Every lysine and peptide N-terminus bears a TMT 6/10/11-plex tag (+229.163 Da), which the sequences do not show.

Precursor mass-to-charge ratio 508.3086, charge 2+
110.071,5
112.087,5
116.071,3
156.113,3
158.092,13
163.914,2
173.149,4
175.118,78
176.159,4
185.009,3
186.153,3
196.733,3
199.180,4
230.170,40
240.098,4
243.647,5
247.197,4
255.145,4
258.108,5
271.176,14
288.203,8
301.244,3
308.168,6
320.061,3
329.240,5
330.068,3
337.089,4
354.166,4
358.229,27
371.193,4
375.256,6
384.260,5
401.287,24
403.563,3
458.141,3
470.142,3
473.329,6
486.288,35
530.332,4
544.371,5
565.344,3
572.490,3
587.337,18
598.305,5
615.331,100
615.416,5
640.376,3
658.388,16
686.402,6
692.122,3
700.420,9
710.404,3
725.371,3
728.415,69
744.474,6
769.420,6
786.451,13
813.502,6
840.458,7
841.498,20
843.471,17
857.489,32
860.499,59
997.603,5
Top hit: GAQELLR, secure, 98%
Monoisotopic mass: 1014.6025 Da
Share of listed intensity explained: 65%
Stretches of unproven order: G1-A2
Fragment annotation: {"Imm-R-NH3": 112.087, "y1-NH3": 158.092, "y1": 175.118, "whole tag": 230.170, "QE-H2O internal": 240.098, "QE internal": 258.108, "y2-NH3": 271.176, "y2": 288.203, "b2": 358.229, "QEL internal": 371.193, "y3-NH3": 384.260, "y3": 401.287, "b3": 486.288, "y4": 530.332, "a4": 587.337, "b4-NH3": 598.305, "b4": 615.331, "y5-H2O": 640.376, "y5": 658.388, "a5": 700.420, "b5-H2O": 710.404, "b5": 728.415, "a6": 813.502, "b6": 841.498}

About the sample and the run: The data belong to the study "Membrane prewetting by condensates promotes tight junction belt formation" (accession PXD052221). The sample under study is from Canis lupus familiaris. Conditions of this sample: strain: MDCK-II. Digest: trypsin. The spectra were recorded on Orbitrap Fusion Lumos.